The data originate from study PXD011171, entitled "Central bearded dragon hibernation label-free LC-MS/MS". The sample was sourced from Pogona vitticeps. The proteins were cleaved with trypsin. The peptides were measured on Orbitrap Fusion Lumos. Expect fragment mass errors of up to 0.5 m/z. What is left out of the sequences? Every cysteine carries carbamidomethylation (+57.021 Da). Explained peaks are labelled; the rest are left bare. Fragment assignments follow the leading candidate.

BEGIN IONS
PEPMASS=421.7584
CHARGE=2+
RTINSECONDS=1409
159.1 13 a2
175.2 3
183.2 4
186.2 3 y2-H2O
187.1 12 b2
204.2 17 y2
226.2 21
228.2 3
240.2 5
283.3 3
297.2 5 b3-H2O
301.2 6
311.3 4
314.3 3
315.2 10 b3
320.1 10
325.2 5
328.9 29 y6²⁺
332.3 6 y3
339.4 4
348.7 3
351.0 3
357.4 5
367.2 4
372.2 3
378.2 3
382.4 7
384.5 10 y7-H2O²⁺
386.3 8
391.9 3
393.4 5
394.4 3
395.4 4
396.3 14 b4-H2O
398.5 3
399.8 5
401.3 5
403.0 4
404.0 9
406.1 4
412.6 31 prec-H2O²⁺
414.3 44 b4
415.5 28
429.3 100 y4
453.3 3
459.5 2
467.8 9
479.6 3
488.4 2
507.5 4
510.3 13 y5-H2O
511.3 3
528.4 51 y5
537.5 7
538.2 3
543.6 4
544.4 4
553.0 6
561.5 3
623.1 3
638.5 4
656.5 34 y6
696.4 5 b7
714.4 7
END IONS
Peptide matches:
#1 GEKVPKGK (prob. 99%)
Modifications: none
Molecular formula: C37H67N11O11
Monoisotopic mass: 841.5022 Da
Cleavages seen: 6 of 7
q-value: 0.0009
From protein: Non-histone chromosomal protein HMG-17 (HMGN2, A0A6J0UTG7)
Protein positions: 49-56
Species: Pogona vitticeps
Residues the ladder does not order: G1-E2